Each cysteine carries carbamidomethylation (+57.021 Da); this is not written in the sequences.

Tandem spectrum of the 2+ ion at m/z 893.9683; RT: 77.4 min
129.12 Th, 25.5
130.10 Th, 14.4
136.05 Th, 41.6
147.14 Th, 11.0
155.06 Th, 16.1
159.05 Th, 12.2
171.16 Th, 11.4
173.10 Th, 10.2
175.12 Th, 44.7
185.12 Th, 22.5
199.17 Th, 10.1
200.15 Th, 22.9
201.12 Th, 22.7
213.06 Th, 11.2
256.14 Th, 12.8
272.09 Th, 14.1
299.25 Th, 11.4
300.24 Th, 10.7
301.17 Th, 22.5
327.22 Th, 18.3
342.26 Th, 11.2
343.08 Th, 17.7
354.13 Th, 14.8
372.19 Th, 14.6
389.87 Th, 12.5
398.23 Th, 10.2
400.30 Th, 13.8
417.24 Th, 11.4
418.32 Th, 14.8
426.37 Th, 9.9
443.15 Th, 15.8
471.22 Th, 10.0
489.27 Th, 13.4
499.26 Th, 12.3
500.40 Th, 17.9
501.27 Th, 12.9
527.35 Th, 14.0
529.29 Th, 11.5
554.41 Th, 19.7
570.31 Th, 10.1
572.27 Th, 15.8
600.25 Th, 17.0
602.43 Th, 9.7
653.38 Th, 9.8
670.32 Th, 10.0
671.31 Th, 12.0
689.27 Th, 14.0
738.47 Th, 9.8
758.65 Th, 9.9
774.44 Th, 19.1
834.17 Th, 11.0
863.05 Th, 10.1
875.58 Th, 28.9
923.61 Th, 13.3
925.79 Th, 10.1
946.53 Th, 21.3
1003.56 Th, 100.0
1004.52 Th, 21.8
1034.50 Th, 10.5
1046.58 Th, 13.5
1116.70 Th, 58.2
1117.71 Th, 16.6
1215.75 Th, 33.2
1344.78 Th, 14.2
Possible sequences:
- ATGAAAEVLGATATLAQDR 99%
Elemental formula: C74H127N23O28
Share of listed intensity explained: 48%
Backbone bonds with an ion: 14 of 18
Neutral mass: 1785.922 Da
Residues the ladder does not order: A1-T2, G3-A4, A13-T14, Q17-D18
Peak assignments: 175.12 (y1), 418.32 (y3), 489.27 (y4), 602.43 (y5), 774.44 (y7), 875.58 (y8), 946.53 (y9), 1003.56 (y10), 1116.70 (y11), 1215.75 (y12), 1344.78 (y13), 173.10 (b2), 301.17 (b4), 372.19 (b5), 443.15 (b6), 572.27 (b7), 671.31 (b8), 471.22 (y4-H2O), 155.06 (b2-H2O), 354.13 (b5-H2O), 653.38 (b8-H2O), 1004.52 (y10 isotope), 1117.71 (y11 isotope)

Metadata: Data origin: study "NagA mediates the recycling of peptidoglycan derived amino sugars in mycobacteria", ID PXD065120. The biological material was derived from Mycolicibacterium smegmatis. Conditions of this sample: material: whole cells; medium: Middlebrook 7H9; time: mid-exponential phase (OD600 0.8); genotype: wild type. Peptides were produced with trypsin as the protease. The mass spectrometer used for acquisition was Orbitrap Fusion. The fragment scans are low resolution (about ±0.5 m/z).